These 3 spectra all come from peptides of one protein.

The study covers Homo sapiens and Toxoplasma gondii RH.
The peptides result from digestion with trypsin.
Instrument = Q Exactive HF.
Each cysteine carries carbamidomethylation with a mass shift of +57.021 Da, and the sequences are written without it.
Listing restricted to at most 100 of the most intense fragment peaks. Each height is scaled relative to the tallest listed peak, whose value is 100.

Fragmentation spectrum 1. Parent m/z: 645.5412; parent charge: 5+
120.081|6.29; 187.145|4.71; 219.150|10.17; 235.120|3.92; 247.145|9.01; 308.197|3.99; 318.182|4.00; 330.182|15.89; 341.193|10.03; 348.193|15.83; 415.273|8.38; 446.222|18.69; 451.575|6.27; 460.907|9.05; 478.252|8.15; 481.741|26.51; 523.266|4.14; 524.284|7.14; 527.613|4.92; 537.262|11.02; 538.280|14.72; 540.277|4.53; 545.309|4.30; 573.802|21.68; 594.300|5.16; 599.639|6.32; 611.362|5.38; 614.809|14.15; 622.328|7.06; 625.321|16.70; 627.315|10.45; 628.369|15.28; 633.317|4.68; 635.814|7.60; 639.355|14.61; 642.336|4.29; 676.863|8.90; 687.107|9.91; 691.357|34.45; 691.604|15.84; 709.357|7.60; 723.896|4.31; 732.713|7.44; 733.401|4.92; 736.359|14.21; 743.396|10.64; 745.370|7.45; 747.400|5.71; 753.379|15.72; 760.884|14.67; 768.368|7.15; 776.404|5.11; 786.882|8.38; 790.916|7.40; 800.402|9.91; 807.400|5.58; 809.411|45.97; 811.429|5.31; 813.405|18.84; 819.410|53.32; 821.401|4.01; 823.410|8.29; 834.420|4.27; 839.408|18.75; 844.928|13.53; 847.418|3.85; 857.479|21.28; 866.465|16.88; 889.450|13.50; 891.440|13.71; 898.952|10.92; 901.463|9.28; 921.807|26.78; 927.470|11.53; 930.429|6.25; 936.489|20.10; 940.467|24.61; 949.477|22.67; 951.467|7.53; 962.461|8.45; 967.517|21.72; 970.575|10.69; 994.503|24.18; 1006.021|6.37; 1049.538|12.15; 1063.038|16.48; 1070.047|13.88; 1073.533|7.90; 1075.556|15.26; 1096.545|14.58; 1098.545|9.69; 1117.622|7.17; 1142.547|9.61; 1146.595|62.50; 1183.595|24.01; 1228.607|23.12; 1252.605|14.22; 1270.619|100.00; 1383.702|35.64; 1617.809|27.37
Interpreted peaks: 341.19: y3 +HGK, 478.25: y4 +H, 625.32: y5 +F, 753.38: y6 +Q, 866.47: y7 +L, 967.52: y8 +T, 1096.55: y9 +E, 1183.60: y10 +S, 1270.62: y11 +S, 635.81: y11++, 1383.70: y12 +I, 760.88: y13++ +H, 1617.81: y14 +P, 809.41: y14++, 844.93: y15++ +A, 901.46: y16++ +L, 994.50: y18++ +DA, 1063.04: y19++ +H, 1098.55: y20++ +A, 732.71: y20+++, 1228.61: y22++ +PY, 819.41: y22+++, 889.45: y24+++ +PL, 921.81: y25+++ +P, 247.15: b2 +VF, 348.19: b3 +T, 736.36: y6-NH3, 1252.61: y11-H2O, 800.40: y14-H2O++, 330.18: b3-H2O, 219.15: a2, 235.12: internal PH, 308.20: internal LPP, 639.36: internal PPLPYA, 120.08: immonium F
First choice: VFTLPPLPYAHDALAPHISSETLQFHHGK (confidence 0.99)

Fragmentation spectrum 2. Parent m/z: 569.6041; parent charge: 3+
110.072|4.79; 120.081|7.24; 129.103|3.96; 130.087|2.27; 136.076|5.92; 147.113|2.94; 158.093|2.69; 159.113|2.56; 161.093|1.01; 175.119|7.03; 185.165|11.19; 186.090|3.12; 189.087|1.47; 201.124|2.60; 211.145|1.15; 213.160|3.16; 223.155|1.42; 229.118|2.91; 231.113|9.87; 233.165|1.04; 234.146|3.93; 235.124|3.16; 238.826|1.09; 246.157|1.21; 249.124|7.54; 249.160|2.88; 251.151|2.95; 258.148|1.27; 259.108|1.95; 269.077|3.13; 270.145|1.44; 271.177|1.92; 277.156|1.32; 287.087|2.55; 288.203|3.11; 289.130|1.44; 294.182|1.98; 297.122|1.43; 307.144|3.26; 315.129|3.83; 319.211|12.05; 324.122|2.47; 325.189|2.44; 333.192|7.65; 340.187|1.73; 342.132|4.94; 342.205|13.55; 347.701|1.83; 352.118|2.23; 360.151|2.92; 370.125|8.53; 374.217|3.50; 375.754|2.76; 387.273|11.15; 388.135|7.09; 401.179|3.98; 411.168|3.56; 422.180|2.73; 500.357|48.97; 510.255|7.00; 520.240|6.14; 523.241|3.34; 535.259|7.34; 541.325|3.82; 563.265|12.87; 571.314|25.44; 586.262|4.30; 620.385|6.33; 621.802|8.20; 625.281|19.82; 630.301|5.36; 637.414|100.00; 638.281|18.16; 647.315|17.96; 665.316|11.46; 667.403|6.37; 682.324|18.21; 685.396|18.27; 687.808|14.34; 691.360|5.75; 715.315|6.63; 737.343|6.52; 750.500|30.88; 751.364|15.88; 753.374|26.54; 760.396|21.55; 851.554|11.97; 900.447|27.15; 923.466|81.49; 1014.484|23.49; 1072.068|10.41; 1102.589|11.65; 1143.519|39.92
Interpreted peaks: 147.11: y1 +K, 234.15: y2 +S, 510.26: y4 +EF, 625.28: y5 +D, 753.37: y6 +K, 900.45: y7 +F, 1014.48: y8 +N, 1143.52: y9 +E, 621.80: y10++ +V, 665.32: y11++ +S, 129.10: y1-H2O, 130.09: y1-NH3, 563.27: y9-H2O++, 259.11: b2-H2O, 360.15: b3-H2O, 249.12: a2, 520.24: internal FKDE, 120.08: immonium F
First choice: EFTSVENFKDEFSK (confidence 0.99)

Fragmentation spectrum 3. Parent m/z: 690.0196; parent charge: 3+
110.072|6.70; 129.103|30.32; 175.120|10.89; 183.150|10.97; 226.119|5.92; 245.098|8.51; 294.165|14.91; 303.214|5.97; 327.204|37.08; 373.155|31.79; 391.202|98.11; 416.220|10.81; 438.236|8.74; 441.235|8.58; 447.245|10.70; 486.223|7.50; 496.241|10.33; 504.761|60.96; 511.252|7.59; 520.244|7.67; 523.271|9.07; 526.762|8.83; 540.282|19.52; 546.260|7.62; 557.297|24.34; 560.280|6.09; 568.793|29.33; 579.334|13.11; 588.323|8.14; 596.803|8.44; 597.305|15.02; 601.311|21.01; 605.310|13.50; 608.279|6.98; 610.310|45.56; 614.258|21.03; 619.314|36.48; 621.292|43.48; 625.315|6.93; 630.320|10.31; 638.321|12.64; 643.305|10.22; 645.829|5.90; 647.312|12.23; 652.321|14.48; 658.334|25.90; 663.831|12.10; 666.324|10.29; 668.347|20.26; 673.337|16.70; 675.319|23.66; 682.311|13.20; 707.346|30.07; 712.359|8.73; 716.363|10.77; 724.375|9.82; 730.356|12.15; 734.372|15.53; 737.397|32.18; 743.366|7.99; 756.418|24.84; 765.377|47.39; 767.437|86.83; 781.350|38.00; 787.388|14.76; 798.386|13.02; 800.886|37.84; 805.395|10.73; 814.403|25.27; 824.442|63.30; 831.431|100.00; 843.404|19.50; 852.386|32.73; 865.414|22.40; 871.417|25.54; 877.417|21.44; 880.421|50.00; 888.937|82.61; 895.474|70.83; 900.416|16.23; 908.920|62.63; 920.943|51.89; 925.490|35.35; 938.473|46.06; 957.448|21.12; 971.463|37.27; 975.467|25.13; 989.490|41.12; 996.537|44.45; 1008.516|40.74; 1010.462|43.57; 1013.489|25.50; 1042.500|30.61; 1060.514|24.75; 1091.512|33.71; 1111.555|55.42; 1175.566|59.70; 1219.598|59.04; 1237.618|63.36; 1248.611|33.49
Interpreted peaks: 391.20: y3 +PM[Oxidation]K, 520.24: y4 +E, 621.29: y5 +T, 734.37: y6 +I, 831.43: y7 +P, 416.22: y7++, 989.49: y9 +GT, 1175.57: y11 +DA, 707.35: y13++ +TH, 920.94: y17++, 756.42: b7, 447.25: b8++ +H, 1008.52: b9 +D, 504.76: b9++, 540.28: b10++ +A, 568.79: b11++ +G, 1237.62: b12 +T, 619.31: b12++, 724.38: b14++ +PI, 129.10: y1-H2O, 327.20: y3-CH4SO, 557.30: y5-CH4SO, 716.36: y6-H2O, 767.44: y7-CH4SO, 814.40: y7-NH3, 996.54: y10-CH4SO, 438.24: b8-H2O++, 496.24: b9-NH3++, 560.28: b11-NH3++, 1219.60: b12-H2O, 610.31: b12-H2O++, 441.24: internal PITE, 110.07: immonium H
First choice: KVGIEQTHDAGTPITEPM[Oxidation]K (confidence 0.99)

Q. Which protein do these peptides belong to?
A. Superoxide dismutase (BN1205_101410, A0A0F7V5R2, Toxoplasma gondii).

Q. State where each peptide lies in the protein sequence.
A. VFTLPPLPYAHDALAPHISSETLQFHHGK (2-30), EFTSVENFKDEFSK (103-116), KVGIEQTHDAGTPITEPMK (137-155).

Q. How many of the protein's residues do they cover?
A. Coverage by residue: 62 of 201 (31%).